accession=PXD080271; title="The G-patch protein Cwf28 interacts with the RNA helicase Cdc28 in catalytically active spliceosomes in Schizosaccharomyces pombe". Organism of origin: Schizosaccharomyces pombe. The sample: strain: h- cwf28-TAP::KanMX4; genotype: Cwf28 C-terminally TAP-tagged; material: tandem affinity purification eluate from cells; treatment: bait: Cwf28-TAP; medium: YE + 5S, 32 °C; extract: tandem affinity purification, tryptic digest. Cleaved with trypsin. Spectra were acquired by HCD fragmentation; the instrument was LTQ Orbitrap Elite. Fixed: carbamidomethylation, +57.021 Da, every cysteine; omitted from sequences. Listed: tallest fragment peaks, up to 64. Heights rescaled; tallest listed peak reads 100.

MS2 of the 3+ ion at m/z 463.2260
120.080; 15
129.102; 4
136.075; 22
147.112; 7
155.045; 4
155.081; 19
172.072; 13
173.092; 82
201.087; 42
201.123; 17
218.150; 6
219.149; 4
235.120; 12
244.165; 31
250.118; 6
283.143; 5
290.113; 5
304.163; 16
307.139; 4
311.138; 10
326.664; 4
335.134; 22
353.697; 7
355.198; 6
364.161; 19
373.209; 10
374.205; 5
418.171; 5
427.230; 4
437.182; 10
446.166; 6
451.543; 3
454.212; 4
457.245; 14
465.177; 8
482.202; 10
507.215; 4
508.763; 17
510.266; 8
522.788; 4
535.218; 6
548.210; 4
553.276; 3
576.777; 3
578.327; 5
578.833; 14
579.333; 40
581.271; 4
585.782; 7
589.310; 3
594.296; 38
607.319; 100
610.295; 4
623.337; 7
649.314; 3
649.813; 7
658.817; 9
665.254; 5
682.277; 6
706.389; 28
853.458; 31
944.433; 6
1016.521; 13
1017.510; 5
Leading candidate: AEGNYFVPHEPK
Chance of being right: 0.99
PTMs: none | Elemental formula: C64H90N16O19 | Intensity explained: 73% | Cleavages seen: 10 of 11 | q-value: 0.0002 | Protein match: Large ribosomal subunit protein uL30B (rpl702, P25457) | Residues: 78-89 | Protein's organism: Schizosaccharomyces pombe | Observed mass: 1386.656 Da | Residues whose order the peaks leave open: G3-N4
Matched peaks:
- 120.08: imm. F
- 129.10: y1-H2O+
- 136.08: imm. Y
- 147.11: y1+
- 172.07: internal-GN
- 173.09: a2+
- 201.09: b2+
- 235.12: internal-PH
- 244.17: y2+
- 283.14: internal-YF-CO
- 304.16: y5++
- 311.14: internal-YF
- 335.13: internal-GNY
- 353.70: y6++
- 355.20: y3-H2O+
- 364.16: internal-PHE
- 373.21: y3+
- 427.23: y7++
- 482.20: internal-GNYF
- 508.76: y8++
- 510.27: y4+
- 535.22: b5+
- 585.78: y10-NH3++
- 589.31: y5-H2O+
- 594.30: y10++
- 607.32: y5+
- 649.81: y11-H2O++
- 658.82: y11++
- 665.25: b6-NH3+
- 682.28: b6+
- 706.39: y6+
- 853.46: y7+
- 1016.52: y8+